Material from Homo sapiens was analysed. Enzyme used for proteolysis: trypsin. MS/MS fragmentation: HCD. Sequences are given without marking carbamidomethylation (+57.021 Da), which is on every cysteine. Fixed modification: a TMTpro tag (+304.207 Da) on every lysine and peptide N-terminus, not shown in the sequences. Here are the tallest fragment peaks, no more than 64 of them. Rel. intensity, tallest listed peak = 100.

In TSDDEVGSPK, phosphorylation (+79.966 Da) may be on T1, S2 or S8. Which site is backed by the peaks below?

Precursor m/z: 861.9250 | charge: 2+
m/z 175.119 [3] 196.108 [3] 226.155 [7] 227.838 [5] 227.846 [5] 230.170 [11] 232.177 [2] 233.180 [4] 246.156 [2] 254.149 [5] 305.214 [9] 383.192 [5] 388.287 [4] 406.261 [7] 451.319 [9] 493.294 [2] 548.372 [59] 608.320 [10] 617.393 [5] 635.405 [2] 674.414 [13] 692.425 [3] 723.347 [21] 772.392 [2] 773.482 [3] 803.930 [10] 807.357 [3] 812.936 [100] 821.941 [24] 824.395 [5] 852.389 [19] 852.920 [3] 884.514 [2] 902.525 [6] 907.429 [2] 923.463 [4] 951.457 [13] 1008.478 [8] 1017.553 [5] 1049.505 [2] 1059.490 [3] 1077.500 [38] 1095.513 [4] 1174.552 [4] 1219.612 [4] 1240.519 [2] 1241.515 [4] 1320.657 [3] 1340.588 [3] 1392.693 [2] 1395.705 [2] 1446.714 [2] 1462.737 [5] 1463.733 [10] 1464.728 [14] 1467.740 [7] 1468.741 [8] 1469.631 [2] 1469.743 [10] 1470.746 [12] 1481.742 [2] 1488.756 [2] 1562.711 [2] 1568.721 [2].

Judged by b4+ at 723.347, b5+ at 852.389 and b6+ at 951.457, the fit is to S8 and not to S2. For b4+ at 723.347, b5+ at 852.389 and b6+ at 951.457, S8 gives a match and placement on T1 gives none. Position of the modification: S8. Written out: TSDDEVGS[+79.9663]PK.

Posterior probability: 0.99
Identified fragments:
812.936 p-H3PO4++
548.372 y2+
1077.500 b8-H3PO4+
723.347 b4+
852.389 b5+
951.457 b6+
674.414 y4-H3PO4+
608.320 b3+
305.214 tag ion
451.319 y1+
1008.478 b7+
406.261 b1+
902.525 y6-H3PO4+
824.395 a5+
617.393 y3-H3PO4+
1017.553 y7-H3PO4+
1174.552 b9-H3PO4+
1219.612 y9-H3PO4+
923.463 a6+
773.482 y5-H3PO4+
852.920 p-H2O++
493.294 b2+
772.392 y4+